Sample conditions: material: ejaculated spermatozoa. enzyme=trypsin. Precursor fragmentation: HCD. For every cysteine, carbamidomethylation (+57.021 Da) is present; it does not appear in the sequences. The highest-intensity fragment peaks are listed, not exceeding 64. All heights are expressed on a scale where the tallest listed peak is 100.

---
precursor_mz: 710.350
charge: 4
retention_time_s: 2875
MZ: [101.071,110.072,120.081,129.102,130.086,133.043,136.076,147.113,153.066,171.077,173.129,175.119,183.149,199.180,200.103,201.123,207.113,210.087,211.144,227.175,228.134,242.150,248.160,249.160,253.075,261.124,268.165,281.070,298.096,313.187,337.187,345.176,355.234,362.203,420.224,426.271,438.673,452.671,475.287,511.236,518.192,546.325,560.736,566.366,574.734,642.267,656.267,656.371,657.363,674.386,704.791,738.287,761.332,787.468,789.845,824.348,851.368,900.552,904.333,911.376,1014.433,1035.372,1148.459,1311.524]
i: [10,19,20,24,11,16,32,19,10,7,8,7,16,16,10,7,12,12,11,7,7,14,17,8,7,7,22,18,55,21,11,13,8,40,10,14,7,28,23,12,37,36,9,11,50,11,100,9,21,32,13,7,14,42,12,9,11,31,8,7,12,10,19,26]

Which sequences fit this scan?
1. CHPDQEHMIYPLGCTVLIQAINTK, probability 0.99

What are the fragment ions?
y1	147.113
y2	248.160
y3	362.203
y4	475.287
y5	546.325
y6	674.386
y7	787.468
y8	900.552
b2	298.096
b7	904.333
b7 2+	452.671
b8	1035.372
b8 2+	518.192
b9	1148.459
b9 2+	574.734
b10	1311.524
b10 2+	656.267
b11 2+	704.791
b12 2+	761.332
b13 2+	789.845
y1-H2O	129.102
y1-NH3	130.086
y3-NH3	345.176
y6-H2O	656.371
b15-H2O 2+	911.376
a1	133.043
int TV-CO	173.129
int PL-CO	183.149
int LI-CO	199.180
int QA	200.103
int TV	201.123
int PL	211.144
int LI	227.175
int IN	228.134
int IQ	242.150
int YP	261.124
int PLG	268.165
int IQA	313.187
int LIQ	355.234
int LIQA	426.271
int EHMI	511.236
int PDQEHM	738.287
immonium Q	101.071
immonium H	110.072
immonium Y	136.076

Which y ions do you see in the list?
y1, y2, y3, y4, y5, y6, y7 and y8.

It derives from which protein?
Cilia- and flagella-associated protein 52 (CFAP52, Q8N1V2), residues 32 to 55.